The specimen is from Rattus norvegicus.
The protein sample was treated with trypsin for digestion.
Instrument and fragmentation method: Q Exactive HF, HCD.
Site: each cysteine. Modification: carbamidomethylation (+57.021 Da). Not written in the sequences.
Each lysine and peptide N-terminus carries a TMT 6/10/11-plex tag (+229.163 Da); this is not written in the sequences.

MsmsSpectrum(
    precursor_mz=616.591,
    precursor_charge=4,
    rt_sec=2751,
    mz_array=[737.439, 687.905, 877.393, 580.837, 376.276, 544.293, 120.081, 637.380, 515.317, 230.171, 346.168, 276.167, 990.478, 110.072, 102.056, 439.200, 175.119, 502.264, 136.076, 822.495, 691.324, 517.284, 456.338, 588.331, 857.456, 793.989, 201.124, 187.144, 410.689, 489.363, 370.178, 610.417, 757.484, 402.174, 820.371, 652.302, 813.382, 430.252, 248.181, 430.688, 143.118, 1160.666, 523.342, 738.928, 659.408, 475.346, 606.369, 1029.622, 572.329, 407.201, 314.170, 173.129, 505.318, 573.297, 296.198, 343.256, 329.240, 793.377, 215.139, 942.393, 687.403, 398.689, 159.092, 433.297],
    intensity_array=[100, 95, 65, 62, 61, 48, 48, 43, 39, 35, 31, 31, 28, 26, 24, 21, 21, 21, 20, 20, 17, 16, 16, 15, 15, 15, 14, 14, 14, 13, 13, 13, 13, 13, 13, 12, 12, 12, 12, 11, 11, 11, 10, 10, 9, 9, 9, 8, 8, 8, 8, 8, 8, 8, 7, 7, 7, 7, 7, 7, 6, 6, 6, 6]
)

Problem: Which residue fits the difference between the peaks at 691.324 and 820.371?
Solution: Subtraction gives 129.047, which matches the residue mass of glutamate (E) (129.043).

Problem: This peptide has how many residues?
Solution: Number of residues: 18.

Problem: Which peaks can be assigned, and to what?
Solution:
ion	m/z
immonium E	102.056
VT-CO internal	173.129
y1	175.119
TI-CO internal	187.144
VT internal	201.124
TI internal	215.139
intact tag	230.171
y2	276.167
b2	430.252
y4	502.264
y7++	515.317
b3	544.293
y8-NH3++	572.329
y8++	580.837
y9++	637.380
MGLK internal	659.408
y10++	687.905
b4	691.324
y11++	737.439
b5	820.371
y13++	822.495
b6	877.393
b7	990.478
y7	1029.622
y8	1160.666

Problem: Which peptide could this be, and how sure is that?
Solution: EANM[Oxidation]EGIVTIMGLKPETR - confident

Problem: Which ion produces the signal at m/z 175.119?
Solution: The peak at m/z 175.119 is the ion y1, which here means the last residue (R), charge 1+.

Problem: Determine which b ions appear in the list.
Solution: b2, b3, b4, b5, b6 and b7.